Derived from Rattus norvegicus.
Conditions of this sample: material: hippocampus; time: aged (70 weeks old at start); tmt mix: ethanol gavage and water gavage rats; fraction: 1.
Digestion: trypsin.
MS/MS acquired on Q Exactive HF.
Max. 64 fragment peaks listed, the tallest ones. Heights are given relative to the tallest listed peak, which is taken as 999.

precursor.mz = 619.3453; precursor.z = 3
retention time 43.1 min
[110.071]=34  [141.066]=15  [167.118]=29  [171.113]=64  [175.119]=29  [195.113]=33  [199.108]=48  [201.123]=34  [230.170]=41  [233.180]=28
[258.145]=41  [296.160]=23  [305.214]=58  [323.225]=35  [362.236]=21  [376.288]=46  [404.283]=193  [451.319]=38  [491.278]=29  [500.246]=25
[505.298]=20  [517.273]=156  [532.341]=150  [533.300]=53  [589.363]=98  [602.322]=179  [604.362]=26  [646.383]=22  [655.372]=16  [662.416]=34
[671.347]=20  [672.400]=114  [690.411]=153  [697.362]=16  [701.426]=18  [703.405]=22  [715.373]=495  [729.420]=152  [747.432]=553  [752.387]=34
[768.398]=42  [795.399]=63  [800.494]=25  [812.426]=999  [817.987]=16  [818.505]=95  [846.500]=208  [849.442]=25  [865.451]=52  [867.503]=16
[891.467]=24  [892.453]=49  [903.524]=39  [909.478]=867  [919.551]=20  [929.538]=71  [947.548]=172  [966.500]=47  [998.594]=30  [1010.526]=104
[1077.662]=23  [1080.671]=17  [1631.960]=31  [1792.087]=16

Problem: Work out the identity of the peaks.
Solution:
y1	175.119
y5	517.273
y7	715.373
y8	812.426
y9	909.478
y10	1010.526
b1	404.283
b2	532.341
b3	589.363
b4	690.411
b5	747.432
b6	846.500
b7	947.548
y5-NH3	500.246
y7-H2O	697.362
y8-NH3	795.399
y9-H2O	891.467
y9-NH3	892.453
b4-H2O	672.400
b5-H2O	729.420
b7-H2O	929.538
a1	376.288
a4	662.416
a6	818.505
a7	919.551
internal PP-CO	167.118
internal TP-CO	171.113
internal PP	195.113
internal TP	199.108
internal VT	201.123
internal TGV	258.145
internal TPP	296.160
cleaved tag	305.214

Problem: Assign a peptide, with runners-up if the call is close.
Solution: [TMTpro]-VQGTGVTPPPTPSGTR - 99%